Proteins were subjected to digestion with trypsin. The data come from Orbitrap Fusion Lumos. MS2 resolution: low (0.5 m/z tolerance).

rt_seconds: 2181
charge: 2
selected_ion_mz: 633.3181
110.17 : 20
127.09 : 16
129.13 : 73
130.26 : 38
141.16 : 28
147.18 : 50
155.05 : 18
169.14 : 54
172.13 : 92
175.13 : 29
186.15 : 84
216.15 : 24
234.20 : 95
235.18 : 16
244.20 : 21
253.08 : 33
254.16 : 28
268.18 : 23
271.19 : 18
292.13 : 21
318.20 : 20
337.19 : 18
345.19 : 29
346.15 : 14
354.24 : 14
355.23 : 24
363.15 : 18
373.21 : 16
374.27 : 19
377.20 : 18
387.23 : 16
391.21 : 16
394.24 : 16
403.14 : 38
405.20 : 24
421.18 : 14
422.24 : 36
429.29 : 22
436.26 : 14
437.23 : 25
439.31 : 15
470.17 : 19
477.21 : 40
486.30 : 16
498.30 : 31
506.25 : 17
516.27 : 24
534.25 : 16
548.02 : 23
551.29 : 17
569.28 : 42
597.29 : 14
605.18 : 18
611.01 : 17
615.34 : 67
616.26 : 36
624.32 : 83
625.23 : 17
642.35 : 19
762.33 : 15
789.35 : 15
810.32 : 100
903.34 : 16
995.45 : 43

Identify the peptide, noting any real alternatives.
GNVK[Carbamidomethyl]WFNESK
ID confidence: highly likely

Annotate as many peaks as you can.
y1+ (147.18) | y2+ (234.20) | y3+ (363.15) | y4+ (477.21) | y6+ (810.32) | y7+ (995.45) | y7++ (498.30) | y8++ (548.02) | b2+ (172.13) | b3+ (271.19) | b5+ (642.35) | b6+ (789.35) | b7+ (903.34) | y1-H2O+ (129.13) | y2-H2O+ (216.15) | y3-H2O+ (345.19) | b2-NH3+ (155.05) | b3-H2O+ (253.08) | b4-NH3+ (439.31)

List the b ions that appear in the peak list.
b2, b3, b5, b6 and b7.

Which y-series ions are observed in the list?
y1, y2, y3, y4, y6, y7 and y8.